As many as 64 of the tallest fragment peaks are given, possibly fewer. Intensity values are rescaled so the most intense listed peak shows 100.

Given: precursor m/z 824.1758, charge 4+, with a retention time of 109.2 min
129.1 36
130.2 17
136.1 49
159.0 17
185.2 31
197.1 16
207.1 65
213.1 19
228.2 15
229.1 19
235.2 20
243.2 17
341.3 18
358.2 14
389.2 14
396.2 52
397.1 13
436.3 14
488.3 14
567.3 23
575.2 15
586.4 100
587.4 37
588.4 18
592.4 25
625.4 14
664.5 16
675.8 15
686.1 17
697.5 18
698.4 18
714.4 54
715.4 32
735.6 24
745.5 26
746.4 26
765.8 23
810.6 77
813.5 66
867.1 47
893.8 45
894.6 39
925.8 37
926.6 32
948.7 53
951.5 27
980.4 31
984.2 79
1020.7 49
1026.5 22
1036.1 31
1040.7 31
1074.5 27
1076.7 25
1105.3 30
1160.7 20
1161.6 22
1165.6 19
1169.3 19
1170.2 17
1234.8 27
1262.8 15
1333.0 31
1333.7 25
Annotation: {"y10 2+": 625.4, "y11 2+ +T": 675.8, "y14 2+ +GVL": 810.6, "y15 2+ +I": 867.1, "y16 2+ +Y": 948.7, "y17 2+ +A": 984.2, "y18 2+ +L": 1040.7, "y19 2+ +E": 1105.3, "y20 2+ +Q": 1169.3, "y21 2+ +M": 1234.8, "y23 2+ +PV": 1333.0, "y27 3+": 1020.7, "b2 +SF": 235.2, "b4 +PG": 389.2, "b12 2+": 664.5, "y1-H2O": 129.1, "a2": 207.1, "imm. Y": 136.1, "imm. W": 159.0}
Best match: SFPGLQPVMQELAYIGVLTKEDGEKETWK
Match confidence: almost certain, 99%
Alternative assignments: none found
Modifications: none | Monoisotopic mass: 3292.6690 Da | Precursor mass error: +1.6 ppm | Bonds covered: 13 of 28 | From protein: Zinc finger and BTB domain-containing protein 40 (ZBTB40, Q9NUA8) | Residues: 653-681 | Species: Homo sapiens | Observed mass: 3292.674 Da | Order not fixed by the main ion series: S1-F2, P3-G4, L5-Q6, P7-V8, G16-L18, K20-K29

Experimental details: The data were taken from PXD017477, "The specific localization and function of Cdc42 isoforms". The biological source of the sample is Homo sapiens. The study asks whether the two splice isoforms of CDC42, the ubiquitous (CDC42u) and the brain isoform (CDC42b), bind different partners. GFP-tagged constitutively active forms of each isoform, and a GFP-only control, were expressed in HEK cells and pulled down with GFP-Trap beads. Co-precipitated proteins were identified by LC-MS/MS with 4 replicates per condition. For digestion, trypsin was used. Mass spectrometer Orbitrap Fusion, fragmentation HCD. The fragment scans are low resolution (about ±0.5 m/z).